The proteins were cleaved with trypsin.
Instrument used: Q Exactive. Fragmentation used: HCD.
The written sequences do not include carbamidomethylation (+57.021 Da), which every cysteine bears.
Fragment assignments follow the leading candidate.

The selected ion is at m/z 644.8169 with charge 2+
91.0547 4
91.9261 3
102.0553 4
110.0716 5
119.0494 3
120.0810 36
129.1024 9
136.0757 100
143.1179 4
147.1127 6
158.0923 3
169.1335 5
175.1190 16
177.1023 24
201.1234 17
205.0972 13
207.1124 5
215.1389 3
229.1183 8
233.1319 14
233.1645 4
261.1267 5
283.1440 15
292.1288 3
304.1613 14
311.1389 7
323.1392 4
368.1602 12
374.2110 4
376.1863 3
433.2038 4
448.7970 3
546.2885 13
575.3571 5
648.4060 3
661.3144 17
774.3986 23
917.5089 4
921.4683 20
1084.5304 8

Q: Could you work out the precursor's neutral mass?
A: 1287.619 Da, obtained as 2 × (m/z − 1.00728).

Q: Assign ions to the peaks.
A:
y1	175.12
y2	304.16
y3	433.20
y4	546.29
y5	661.31
y6	774.40
y7	921.47
y8	1084.53
b2	205.10
b3	368.16
y1-NH3	158.09
a2	177.10
internal ID-CO	201.12
internal ID	229.12
internal FY-CO	283.14
internal FY	311.14
internal FID	376.19
immonium E	102.06
immonium F	120.08
immonium Y	136.08

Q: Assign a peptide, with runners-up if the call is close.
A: GFYFIDLEER
Reliability: confident, 99%

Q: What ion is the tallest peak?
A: The signal at m/z 136.0757 corresponds to immonium Y, namely the immonium ion of tyrosine.